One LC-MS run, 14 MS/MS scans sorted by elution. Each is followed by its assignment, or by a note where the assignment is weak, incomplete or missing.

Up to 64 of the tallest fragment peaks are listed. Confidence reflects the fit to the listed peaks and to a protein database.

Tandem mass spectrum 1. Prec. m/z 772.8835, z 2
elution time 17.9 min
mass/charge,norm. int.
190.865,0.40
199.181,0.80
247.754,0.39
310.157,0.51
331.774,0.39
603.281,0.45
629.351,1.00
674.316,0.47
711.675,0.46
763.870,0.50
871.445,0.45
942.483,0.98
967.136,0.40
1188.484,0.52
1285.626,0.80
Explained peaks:
629.35: y4
942.48: y7
1285.63: y10
763.87: precursor-H2O++
674.32: b6
871.45: y6
603.28: b5
Candidate: KMDEVANQGK(+226.08)AK, 35%; or KMDEVANQGKAK(+226.08), 5%
Too few site-determining ions to place the modification firmly.

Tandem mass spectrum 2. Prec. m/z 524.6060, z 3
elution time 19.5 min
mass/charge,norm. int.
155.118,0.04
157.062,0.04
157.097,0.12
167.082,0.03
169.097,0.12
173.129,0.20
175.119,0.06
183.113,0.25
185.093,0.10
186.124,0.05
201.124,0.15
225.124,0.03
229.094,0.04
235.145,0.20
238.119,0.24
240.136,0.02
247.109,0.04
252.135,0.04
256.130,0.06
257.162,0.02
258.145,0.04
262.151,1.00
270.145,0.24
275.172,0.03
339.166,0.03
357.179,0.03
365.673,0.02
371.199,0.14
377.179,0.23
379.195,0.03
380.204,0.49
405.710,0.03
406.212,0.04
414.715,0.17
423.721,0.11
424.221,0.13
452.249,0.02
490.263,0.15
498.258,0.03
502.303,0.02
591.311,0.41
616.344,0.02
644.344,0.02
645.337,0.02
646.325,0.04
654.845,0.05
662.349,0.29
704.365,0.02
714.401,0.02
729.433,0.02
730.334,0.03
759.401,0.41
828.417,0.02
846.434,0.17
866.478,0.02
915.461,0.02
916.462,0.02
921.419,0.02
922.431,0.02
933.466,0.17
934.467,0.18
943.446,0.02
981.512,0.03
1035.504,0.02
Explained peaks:
377.18: b3
235.15: a2
654.85: y11++
258.15: y2-NH3
646.33: y11-NH3++
275.17: y2
981.51: y8
616.34: y5
729.43: y6
704.37: y12++
502.30: y4
257.16: y2-H2O
866.48: y7
Candidate: YVNNVDHLNNIQK isolated at M+1, 90%

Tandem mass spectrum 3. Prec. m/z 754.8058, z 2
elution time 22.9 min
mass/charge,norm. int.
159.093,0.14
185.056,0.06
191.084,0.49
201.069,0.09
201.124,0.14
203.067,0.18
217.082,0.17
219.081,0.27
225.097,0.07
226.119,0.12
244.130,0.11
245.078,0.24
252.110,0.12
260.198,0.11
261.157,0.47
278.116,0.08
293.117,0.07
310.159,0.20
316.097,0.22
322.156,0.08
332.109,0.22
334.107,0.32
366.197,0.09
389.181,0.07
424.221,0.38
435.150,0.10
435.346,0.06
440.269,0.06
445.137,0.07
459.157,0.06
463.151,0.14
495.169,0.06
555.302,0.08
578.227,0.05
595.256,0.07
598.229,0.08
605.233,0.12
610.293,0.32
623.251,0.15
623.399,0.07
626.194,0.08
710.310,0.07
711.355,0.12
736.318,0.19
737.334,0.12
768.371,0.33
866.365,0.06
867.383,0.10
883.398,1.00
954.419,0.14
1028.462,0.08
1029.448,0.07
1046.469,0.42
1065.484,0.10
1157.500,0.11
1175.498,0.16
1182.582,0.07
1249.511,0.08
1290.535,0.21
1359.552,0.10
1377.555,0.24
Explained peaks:
883.40: y7
191.08: a2
261.16: y2
1046.47: y8
424.22: y3
768.37: y6
610.29: y4
334.11: b3
219.08: b2
245.08: DE internal
1377.56: y11
332.11: SDE internal
316.10: b3-H2O
1290.54: y10
203.07: SD internal
217.08: DE-CO internal
1175.50: y9
463.15: b4
159.09: immonium W
711.36: y5
1157.50: y9-H2O
244.13: y2-NH3
1359.55: y11-H2O
201.07: b2-H2O
278.12: YN internal
1028.46: y8-H2O
293.12: EY internal
1029.45: y8-NH3
445.14: b4-H2O
866.37: y7-NH3
185.06: SD-H2O internal
Candidate: MSDEYN(+0.98)GTWYNK, 99%

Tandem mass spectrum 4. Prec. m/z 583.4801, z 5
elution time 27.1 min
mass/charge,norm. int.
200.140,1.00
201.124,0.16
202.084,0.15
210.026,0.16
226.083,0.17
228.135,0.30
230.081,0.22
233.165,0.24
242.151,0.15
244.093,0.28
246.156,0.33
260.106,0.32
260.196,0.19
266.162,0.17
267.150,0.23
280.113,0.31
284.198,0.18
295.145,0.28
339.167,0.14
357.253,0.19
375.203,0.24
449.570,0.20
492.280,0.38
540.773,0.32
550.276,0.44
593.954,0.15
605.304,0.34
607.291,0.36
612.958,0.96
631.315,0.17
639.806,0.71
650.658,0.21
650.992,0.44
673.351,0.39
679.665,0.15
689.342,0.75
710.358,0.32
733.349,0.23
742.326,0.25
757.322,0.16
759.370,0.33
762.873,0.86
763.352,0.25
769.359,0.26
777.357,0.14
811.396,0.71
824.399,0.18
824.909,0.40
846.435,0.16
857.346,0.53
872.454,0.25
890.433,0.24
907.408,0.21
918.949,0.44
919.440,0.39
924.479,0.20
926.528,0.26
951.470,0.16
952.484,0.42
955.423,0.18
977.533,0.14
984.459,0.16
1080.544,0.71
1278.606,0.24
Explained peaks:
612.96: y16+++
1080.54: y9
550.28: y14+++
918.95: y16++
650.99: y17+++ iso1
824.91: y14++
673.35: y11++
246.16: y2
540.77: y9++
763.35: b7
375.20: y3
890.43: y15++
733.35: y6
650.66: y17+++
284.20: b3
846.44: y7
593.95: y15+++
679.67: y18+++
Candidate: AIVC(+57.02)FN(+0.98)GNSLGMSTDHKPHLQTEEAR, 80%; or AIVC(+57.02)FNGN(+0.98)SLGMSTDHKPHLQTEEAR, 10%

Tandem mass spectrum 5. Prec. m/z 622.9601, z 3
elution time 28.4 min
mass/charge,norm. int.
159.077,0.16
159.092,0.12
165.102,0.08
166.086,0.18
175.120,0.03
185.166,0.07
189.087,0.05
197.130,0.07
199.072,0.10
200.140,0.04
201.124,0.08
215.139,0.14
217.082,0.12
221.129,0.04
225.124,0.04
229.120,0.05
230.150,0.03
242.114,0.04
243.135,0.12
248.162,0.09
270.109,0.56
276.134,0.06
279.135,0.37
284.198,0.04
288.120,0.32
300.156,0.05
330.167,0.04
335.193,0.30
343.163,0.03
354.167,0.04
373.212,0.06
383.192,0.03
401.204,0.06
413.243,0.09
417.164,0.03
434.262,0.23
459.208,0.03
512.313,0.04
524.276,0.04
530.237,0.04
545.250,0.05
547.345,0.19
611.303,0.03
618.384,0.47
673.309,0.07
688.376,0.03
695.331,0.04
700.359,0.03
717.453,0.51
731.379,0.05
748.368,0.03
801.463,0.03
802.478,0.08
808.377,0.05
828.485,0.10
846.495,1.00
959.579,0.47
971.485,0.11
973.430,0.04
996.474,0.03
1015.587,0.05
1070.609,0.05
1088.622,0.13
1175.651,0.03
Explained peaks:
166.09: y1
159.09: immonium W
673.31: y8
276.13: y3-H2O
731.38: b6
545.25: y6
973.43: y11
Candidate: KIIC(+57.02)DTYGGWGAHGGGAF, 65%

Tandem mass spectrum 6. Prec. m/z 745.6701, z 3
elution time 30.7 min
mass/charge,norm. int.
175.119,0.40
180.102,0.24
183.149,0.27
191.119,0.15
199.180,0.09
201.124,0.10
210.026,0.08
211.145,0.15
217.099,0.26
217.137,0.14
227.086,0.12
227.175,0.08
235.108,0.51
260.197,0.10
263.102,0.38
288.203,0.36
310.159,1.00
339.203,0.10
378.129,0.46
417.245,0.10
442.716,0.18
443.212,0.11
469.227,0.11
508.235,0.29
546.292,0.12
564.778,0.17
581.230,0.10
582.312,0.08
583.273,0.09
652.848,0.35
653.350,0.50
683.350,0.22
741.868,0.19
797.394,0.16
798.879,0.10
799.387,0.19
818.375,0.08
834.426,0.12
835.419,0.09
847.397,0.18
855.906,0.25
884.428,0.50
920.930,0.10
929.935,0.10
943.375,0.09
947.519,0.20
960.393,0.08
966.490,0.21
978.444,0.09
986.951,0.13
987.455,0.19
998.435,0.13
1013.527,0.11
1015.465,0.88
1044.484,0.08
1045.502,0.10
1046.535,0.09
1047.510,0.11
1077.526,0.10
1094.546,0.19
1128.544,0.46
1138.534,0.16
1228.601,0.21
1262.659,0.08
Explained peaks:
1015.47: y8
235.11: a2
884.43: y7
1128.54: y9
378.13: b3
175.12: y1
263.10: b2
288.20: y2
508.24: y8++
855.91: y12++
683.35: y5
987.46: y14++ iso1
799.39: y11++ iso1
741.87: y10++
442.72: y7++
847.40: y12-NH3++
564.78: y9++
797.39: y6
986.95: y14++
998.44: y8-NH3
546.29: y4
469.23: NK(+226.08) internal
798.88: y11++
417.25: y3
920.93: y13-NH3++
978.44: y14-NH3++
1044.48: y15++
Candidate: FDDFNNK(+226.08)IMSNHEELR, 90%

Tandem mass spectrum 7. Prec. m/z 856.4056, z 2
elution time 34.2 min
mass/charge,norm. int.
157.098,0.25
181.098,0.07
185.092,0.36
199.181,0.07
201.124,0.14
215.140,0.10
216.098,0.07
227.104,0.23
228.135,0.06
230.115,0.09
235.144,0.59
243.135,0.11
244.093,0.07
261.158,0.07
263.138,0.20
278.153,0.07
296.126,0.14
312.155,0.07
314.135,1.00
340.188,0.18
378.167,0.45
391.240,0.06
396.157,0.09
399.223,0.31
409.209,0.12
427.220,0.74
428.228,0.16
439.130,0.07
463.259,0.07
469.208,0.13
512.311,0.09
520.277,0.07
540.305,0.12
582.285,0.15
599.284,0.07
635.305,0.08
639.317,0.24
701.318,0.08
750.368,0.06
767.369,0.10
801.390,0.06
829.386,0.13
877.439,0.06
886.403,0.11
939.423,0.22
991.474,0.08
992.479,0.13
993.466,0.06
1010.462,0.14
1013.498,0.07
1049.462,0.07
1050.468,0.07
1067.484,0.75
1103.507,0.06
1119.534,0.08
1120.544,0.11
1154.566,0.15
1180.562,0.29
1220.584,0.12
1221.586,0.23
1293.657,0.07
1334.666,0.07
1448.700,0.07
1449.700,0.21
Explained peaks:
235.14: a2
378.17: b3
1221.59: y10
1449.70: y12
263.14: b2
992.48: y8
1120.54: y9
635.31: y5
520.28: y4
278.15: y2
1334.67: y11
877.44: y7
1103.51: y9-NH3
391.24: y3
Candidate: YVDLTQDQ(+0.98)IDELMK, 85%

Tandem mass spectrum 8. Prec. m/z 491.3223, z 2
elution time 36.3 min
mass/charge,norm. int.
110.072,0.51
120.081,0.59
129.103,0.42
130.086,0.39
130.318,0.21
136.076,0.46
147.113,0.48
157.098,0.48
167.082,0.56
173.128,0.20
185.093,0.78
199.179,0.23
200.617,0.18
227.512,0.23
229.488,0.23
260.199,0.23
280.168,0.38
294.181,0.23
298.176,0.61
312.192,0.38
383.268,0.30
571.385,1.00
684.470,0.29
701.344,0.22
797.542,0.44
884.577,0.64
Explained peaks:
571.39: y5
185.09: b2
884.58: y8
298.18: b3
167.08: b2-H2O
147.11: y1
157.10: a2
797.54: y7
129.10: y1-H2O
130.09: y1-NH3
280.17: b3-H2O
312.19: LPT internal
684.47: y6
260.20: y2
294.18: LPT-H2O internal
Candidate: PSLLPTILK, 99%

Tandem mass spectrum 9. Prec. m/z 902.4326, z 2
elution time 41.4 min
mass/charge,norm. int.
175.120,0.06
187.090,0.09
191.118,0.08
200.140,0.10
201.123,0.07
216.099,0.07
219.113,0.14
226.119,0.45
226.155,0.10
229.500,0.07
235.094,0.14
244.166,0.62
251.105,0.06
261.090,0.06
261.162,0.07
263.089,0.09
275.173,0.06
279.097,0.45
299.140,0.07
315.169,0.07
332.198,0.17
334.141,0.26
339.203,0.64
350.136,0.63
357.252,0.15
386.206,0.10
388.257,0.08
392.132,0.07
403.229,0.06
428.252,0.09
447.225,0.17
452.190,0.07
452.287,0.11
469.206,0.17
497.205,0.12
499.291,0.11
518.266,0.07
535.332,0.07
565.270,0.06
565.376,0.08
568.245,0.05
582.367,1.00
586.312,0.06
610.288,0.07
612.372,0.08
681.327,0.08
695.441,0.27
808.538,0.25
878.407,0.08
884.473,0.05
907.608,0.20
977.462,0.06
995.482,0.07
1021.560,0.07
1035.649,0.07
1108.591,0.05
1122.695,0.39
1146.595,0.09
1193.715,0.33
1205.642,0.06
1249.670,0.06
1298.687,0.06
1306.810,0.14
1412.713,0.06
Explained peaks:
235.09: a2
263.09: b2
388.26: y3
1021.56: y8
535.33: y4
392.13: b3
275.17: y2
1412.71: y11
1249.67: y10
Candidate: MMEYDIMNQLFLQK, 70%

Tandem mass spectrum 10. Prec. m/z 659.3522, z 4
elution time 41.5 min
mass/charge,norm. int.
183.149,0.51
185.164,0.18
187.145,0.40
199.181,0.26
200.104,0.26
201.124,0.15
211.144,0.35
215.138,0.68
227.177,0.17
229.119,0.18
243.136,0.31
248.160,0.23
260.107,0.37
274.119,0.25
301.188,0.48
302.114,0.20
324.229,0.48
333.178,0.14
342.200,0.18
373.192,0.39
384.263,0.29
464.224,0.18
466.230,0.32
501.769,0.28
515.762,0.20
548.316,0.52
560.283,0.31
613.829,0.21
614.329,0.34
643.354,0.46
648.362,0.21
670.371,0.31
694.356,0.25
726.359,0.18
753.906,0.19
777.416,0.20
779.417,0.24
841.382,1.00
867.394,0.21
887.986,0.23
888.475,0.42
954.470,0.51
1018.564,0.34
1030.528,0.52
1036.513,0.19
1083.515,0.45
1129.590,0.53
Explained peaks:
841.38: y8
1129.59: b11
1030.53: b10
954.47: y9
324.23: PIL internal
1083.52: y10
466.23: b9++
670.37: b13++
613.83: b12++
515.76: b10++
726.36: y7
Candidate: SKGEELFT(-18.01)GVVPILVELDGDVNGHK, 10%; or S(-18.01)KGEELFTGVVPILVELDGDVNGHK, 10%; or SKGE(-18.01)ELFTGVVPILVELDGDVNGHK, 10%; or SKGEE(-18.01)LFTGVVPILVELDGDVNGHK, 10%
Too few site-determining ions to place the modification firmly.

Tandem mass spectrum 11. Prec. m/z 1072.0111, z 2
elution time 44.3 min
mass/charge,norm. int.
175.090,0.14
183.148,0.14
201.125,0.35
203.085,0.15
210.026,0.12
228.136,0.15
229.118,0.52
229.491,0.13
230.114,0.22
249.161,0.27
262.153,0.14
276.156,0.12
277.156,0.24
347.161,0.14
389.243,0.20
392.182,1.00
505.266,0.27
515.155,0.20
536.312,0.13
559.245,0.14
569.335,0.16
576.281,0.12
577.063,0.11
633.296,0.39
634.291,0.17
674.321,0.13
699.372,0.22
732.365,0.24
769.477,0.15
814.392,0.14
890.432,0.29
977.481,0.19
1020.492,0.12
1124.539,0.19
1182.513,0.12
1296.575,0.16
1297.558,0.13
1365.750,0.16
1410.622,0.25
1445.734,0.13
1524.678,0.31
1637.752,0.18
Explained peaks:
392.18: b3
229.12: b2
201.13: a2
1524.68: y12
249.16: IY-CO internal
505.27: b4
1410.62: y11
277.16: IY internal
699.37: y5
389.24: y3
977.48: y7
1124.54: y8
1637.75: y13
1296.58: y10
228.14: LN internal
814.39: y6
536.31: y4
276.16: y2
Candidate: DIYLLNNGDFYDYFLEK isolated at M+1, 99%

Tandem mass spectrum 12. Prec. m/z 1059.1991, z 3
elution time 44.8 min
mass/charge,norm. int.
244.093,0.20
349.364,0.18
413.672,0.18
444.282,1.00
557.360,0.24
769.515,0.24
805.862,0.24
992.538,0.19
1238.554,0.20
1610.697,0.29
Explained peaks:
444.28: y4
1610.70: b14
557.36: y5
805.86: b14++
769.52: y7
244.09: QD internal
Candidate: LDVSNNHLVDMEQDLDQYEFVILPSLK isolated at M+1, 60%

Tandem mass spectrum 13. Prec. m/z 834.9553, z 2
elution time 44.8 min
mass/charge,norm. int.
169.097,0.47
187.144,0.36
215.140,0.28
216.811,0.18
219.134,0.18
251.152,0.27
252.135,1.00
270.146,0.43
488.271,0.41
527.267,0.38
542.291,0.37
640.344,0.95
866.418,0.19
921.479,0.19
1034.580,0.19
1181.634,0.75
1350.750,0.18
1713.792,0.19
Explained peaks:
252.14: PAT-H2O internal
640.34: b5
1181.63: b10
169.10: PA internal
270.15: PAT internal
488.27: y5
527.27: b4
187.14: TL-CO internal
215.14: TL internal
251.15: LH internal
921.48: b8
1034.58: b9
219.13: y2
Candidate: EFLHLPPSIFPATLS, 90%

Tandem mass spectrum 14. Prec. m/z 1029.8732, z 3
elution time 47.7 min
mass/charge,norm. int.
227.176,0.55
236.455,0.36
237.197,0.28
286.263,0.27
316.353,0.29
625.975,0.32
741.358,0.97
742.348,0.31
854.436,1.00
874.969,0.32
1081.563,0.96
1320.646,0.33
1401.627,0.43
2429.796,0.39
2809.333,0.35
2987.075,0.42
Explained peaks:
854.44: y8
741.36: y7
1081.56: y10
227.18: b2
1320.65: b12-H2O
874.97: y16++
Candidate: LLMSYTPFNSPSLLAEQINILGTYSGTR isolated at M+1, 60%

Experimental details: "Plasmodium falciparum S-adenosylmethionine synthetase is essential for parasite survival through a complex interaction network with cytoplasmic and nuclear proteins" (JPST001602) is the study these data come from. The study characterises S-adenosylmethionine synthetase (PfSAMS) of Plasmodium falciparum with a conditional knockdown and proximity-dependent biotin identification (BioID). Parasite lines expressing PfSAMS fused to GFP-BirA were biotin-labelled, and biotinylated proteins from schizonts or gametocytes were enriched on streptavidin and compared with controls to define the PfSAMS interaction network. Biotin labelling (50 µM); streptavidin bead enrichment; SP3 tryptic digestion; nanoLC on HSS-T3 C18 with a 40-min gradient; Orbitrap Exploris 480 positive-mode DDA Top10; label-free quantification in MaxQuant; three technical replicates. Experimental condition: organism: Plasmodium falciparum; strain: NF54; extract: streptavidin pull-down of biotinylated proteins; method: nanoLC-MS/MS Orbitrap Exploris 480 DDA positive mode. Digestion enzyme: trypsin. Fragmented by HCD.